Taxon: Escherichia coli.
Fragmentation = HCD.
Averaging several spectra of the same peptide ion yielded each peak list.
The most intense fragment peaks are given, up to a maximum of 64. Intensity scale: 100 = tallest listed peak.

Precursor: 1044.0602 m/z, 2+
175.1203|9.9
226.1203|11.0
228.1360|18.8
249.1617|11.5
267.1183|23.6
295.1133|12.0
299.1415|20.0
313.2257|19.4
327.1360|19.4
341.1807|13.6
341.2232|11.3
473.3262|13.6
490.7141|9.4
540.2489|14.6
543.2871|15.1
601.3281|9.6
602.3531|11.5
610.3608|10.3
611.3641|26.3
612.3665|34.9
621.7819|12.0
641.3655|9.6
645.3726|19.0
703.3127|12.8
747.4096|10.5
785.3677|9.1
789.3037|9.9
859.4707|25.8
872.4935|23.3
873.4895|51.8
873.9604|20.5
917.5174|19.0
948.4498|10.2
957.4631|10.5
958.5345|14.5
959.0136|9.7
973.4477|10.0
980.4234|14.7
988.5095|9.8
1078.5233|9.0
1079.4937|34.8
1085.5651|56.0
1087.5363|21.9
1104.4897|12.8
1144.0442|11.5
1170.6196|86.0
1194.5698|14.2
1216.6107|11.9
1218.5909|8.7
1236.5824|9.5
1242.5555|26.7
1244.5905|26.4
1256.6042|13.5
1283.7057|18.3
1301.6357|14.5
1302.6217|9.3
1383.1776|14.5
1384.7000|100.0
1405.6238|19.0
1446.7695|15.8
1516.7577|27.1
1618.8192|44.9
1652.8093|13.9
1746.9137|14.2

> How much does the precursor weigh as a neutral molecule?
2086.106 Da, obtained as 2 × (m/z − 1.00728).

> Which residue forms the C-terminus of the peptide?
Arginine, symbol R.

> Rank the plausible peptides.
AVGIKGDYLPDVVDATAGLGR (confidence 0.99)

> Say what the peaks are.
1170.6196: y12
1618.8192: y16
859.4707: y9
873.9604: y17++
313.2257: a4
917.5174: b9
645.3726: y7
228.1360: b3
1283.7057: y13
1446.7695: y14
958.5345: y10
1746.9137: y17
341.2232: b4
175.1203: y1
959.0136: y19++
641.3655: b7